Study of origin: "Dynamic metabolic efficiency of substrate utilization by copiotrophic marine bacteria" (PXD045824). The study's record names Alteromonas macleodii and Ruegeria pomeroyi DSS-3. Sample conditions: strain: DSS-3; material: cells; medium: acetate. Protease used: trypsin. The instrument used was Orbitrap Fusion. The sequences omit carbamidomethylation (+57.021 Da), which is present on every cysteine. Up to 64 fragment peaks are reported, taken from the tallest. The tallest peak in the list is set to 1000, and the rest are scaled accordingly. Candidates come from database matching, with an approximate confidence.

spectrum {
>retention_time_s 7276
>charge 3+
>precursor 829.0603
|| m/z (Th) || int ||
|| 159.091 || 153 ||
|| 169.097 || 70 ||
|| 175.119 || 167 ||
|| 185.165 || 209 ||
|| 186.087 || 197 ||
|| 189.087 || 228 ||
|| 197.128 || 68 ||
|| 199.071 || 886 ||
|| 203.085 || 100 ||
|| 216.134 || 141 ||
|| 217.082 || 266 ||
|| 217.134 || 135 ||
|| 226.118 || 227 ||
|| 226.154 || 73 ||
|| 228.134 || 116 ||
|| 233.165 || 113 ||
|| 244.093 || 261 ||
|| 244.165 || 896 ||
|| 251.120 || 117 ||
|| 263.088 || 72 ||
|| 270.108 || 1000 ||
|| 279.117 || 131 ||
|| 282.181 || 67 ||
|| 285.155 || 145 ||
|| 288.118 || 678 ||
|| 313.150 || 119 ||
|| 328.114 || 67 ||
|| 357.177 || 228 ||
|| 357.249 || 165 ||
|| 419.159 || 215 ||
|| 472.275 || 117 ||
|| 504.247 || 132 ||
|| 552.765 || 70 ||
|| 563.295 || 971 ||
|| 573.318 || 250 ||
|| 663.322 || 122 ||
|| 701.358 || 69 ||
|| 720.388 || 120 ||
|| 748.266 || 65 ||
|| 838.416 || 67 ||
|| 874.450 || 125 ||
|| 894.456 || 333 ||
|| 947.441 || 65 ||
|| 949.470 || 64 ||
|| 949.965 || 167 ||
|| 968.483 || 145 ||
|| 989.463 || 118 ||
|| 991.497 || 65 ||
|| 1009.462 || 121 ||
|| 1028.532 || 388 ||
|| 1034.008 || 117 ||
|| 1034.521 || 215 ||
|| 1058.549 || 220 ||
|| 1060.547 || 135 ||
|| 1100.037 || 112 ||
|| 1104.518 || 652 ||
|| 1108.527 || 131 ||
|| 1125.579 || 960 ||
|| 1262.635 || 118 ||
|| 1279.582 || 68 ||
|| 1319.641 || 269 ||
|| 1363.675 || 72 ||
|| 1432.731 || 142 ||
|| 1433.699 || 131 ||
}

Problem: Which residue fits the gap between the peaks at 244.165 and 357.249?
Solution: The difference is 113.084, which corresponds to leucine or isoleucine (L/I), residue mass 113.084.

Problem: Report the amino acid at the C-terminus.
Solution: Lysine, written K.

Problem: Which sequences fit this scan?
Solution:
1. DTAMMFLNEISKPEYQDDLPK (very high)

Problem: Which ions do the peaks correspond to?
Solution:
a2 189.087
b2-H2O 199.071
int(AM) 203.085
int(SK) 216.134
b2 217.082
y2-H2O 226.154
int(LN) 228.134
int(NE) 244.093
y2 244.165
int(MF-CO) 251.120
int(MM) 263.088
b3-H2O 270.108
int(MF) 279.117
b3 288.118
int(LNE) 357.177
y3 357.249
b4 419.159
y4 472.275
int(FLNE) 504.247
y9²⁺ 552.765
y14²⁺ 838.416
y16²⁺ 968.483
y8-H2O 989.463
y17²⁺ 1034.008
y9 1104.518
y11 1319.641
y12 1432.731